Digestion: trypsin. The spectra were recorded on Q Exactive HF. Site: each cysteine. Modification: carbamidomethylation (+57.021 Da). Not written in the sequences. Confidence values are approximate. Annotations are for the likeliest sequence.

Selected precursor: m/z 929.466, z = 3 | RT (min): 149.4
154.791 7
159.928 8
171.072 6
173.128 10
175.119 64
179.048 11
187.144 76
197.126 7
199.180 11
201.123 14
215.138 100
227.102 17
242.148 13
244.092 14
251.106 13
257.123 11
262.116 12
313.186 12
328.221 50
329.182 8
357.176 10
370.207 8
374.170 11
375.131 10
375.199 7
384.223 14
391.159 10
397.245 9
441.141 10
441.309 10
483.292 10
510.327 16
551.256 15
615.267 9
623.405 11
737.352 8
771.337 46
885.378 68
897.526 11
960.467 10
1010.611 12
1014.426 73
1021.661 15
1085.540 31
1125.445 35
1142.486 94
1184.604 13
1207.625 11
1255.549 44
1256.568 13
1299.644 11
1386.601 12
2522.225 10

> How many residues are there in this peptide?
A total of 23 residues.

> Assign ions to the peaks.
y1 at 175.119, y4 at 551.256, y6 at 771.337, y7 at 885.378, y8 at 1014.426, y9 at 1142.486, y10 at 1255.549, y11 at 1386.601, b2 at 215.138, b3 at 328.221, b4 at 441.309, b8 at 897.526, b9 at 1010.611, y9-NH3 at 1125.445, b2-H2O at 197.126, b5-H2O at 510.327, b6-H2O at 623.405, a2 at 187.144, int. LS-CO at 173.128, int. LS at 201.123, int. LQ at 242.148, int. NE at 244.092, int. QQ at 257.123, int. FN at 262.116, int. SLQ at 329.182, int. LQQ at 370.207, int. EMI at 374.170, int. NEM at 375.131, int. LFN at 375.199, int. FNE at 391.159, int. LQQL at 483.292

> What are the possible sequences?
{"TLILSLQQLFNEMIQENGYNFDR": "confident, 99%"}

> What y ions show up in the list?
y1, y4, y6, y7, y8, y9, y10 and y11.

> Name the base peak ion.
The annotation at m/z 215.138 is b2, which stands for the first 2 residues (TL), charge 1+.